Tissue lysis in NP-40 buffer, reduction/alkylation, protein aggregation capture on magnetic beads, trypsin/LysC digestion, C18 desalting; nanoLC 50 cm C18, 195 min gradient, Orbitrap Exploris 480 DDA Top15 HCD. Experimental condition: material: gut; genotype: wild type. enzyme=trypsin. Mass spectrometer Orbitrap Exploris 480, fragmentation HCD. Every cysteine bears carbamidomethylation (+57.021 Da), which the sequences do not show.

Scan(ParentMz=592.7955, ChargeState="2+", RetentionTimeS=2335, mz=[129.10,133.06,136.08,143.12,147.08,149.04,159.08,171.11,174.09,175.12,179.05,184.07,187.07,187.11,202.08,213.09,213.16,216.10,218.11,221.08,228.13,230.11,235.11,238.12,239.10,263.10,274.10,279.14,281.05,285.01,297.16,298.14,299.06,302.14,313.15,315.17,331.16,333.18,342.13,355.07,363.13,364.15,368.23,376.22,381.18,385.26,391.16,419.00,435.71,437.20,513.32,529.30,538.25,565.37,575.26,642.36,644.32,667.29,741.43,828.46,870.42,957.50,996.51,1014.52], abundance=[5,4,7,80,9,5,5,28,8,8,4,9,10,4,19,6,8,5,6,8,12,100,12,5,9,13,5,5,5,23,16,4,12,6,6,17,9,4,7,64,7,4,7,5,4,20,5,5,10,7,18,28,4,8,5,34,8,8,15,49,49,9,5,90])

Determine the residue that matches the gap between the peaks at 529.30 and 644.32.
Observed difference: 115.02. Matching residue: aspartate (D). Residue mass: 115.03.

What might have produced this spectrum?
NSIPEDPVEGK - 0.99

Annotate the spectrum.
m/z 870.42: y(8)
m/z 529.30: y(5)
m/z 202.08: b(2)
m/z 315.17: b(3)
m/z 297.16: b(3)-18
m/z 435.71: y(8)^2
m/z 184.07: b(2)-18
m/z 174.09: a(2)
m/z 644.32: y(6)
m/z 129.10: y(1)-18
m/z 298.14: b(3)-17
m/z 187.11: y(2)-17
m/z 333.18: y(3)

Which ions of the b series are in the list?
b2 and b3.

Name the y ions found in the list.
y3, y5, y6 and y8.